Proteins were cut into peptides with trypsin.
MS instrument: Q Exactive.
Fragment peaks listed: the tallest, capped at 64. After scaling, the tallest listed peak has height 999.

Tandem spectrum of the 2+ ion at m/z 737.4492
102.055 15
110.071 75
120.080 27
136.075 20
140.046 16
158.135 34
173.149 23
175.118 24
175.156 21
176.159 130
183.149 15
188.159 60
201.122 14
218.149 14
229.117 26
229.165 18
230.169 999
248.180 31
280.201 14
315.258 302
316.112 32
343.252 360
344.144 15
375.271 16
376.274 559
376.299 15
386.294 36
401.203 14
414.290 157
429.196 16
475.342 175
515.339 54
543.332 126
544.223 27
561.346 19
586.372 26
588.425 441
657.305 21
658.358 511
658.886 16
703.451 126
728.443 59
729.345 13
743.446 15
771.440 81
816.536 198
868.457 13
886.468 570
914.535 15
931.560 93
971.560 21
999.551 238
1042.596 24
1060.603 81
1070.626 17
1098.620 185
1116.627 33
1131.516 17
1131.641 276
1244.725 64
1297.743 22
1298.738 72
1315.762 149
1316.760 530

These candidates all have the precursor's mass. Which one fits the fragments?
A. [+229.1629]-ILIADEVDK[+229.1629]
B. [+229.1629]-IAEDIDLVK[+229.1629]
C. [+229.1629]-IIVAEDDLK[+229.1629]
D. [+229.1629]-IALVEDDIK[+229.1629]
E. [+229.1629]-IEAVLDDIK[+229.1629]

It is B, [+229.1629]-IAEDIDLVK[+229.1629]. Compare the matched b and y ions: 4 for A, 16 for B, 4 for C, 6 for D and 6 for E.

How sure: 0.99
Ions assigned: 230.169 (intact tag) | 886.468 (b6) | 376.274 (y1) | 658.358 (b4) | 588.425 (y3) | 343.252 (b1) | 315.258 (a1) | 1131.641 (y8) | 999.551 (b7) | 816.536 (y5) | 1098.620 (b8) | 475.342 (y2) | 414.290 (b2) | 703.451 (y4) | 543.332 (b3) | 931.560 (y6) | 771.440 (b5) | 1060.603 (y7) | 728.443 (p-H2O^2+) | 515.339 (a3) | 386.294 (a2) | 316.112 (int. AED) | 229.117 (int. DI) | 1042.596 (y7-H2O) | 971.560 (a7) | 1070.626 (a8) | 429.196 (int. AEDI) | 743.446 (a5) | 914.535 (y6-NH3) | 102.055 (imm(E)) | 344.144 (int. DID) | 201.122 (int. DI-CO) | 868.457 (b6-H2O)